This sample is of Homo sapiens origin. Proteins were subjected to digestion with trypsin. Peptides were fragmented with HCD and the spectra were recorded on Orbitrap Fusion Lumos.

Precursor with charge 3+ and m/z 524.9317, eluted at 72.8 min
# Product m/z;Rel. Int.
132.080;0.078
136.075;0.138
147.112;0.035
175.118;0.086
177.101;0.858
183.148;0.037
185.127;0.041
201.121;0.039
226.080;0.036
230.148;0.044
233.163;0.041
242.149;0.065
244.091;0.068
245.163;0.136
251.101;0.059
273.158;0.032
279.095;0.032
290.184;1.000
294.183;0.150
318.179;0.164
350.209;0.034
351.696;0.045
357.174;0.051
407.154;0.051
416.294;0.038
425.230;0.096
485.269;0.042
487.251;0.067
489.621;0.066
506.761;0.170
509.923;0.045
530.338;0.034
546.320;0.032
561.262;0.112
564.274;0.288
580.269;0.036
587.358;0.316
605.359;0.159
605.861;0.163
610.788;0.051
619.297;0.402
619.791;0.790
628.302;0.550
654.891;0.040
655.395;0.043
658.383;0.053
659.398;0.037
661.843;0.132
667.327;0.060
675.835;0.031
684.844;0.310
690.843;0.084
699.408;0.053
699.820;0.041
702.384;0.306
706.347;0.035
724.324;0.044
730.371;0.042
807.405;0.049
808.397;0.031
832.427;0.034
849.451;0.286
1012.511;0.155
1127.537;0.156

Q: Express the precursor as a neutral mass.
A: The calculation (m/z − 1.00728) × 3 returns 1571.773 Da.

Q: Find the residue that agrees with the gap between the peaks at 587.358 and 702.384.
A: The distance between the peaks is 115.026, which fits the residue mass of aspartate (D), 115.027.

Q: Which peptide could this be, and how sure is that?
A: {"(cam)-FLQDYFDGNLKR": 0.85}

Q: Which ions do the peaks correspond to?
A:
290.184	a2
177.101	a1
619.791	y10-NH3++
628.302	y10++
619.297	y10-H2O++
587.358	y5
684.844	y11++
702.384	y6
564.274	y9++
849.451	y7
506.761	y8++
318.179	b2
1127.537	y9
1012.511	y8
294.183	y5++
136.075	imm(Y)
561.262	b4
425.230	y7++
175.118	y1
244.091	int. QD
242.149	int. LQ
251.101	int. DY-CO
357.174	int. LQD
407.154	int. QDY
351.696	y6++
724.324	b5
416.294	y3
832.427	y7-NH3
530.338	y4
279.095	int. DY
675.835	y11-H2O++